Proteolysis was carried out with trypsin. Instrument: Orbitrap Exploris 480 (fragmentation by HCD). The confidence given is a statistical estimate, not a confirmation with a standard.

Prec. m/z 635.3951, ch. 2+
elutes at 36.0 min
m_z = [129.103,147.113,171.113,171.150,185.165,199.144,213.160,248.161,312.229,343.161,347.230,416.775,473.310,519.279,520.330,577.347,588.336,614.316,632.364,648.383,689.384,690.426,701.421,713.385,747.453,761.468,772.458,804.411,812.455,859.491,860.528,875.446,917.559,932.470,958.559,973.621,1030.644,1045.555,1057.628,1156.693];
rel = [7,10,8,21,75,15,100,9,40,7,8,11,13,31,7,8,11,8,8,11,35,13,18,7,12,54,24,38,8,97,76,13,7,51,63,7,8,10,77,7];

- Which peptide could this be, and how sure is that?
  IVVVSAIDNLVK
How sure: 99%
Other contenders: n/a

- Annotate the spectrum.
  b2 (213.160); y8 (859.491); y10 (1057.628); a2 (185.165); y9 (958.559); b3 (312.229); y7 (772.458); internal VV-CO (171.150); y6 (701.421); internal VV (199.144); y4 (473.310); y5 (588.336); y1 (147.113); internal IDN (343.161); y1-H2O (129.103); y11 (1156.693)
Another precursor seems to contribute: IGVIHGLAVLGADGLGDVTK, charge 3, m/z 635.70; its peaks: b2 (171.113); y2 (248.161); y3 (347.230); y5 (519.279); b6 (577.347); y6 (632.364); y7 (689.384); b8 (761.468); y8 (804.411); y9 (875.446); y10 (932.470); b10 (973.621); b11 (1030.644); y11 (1045.555)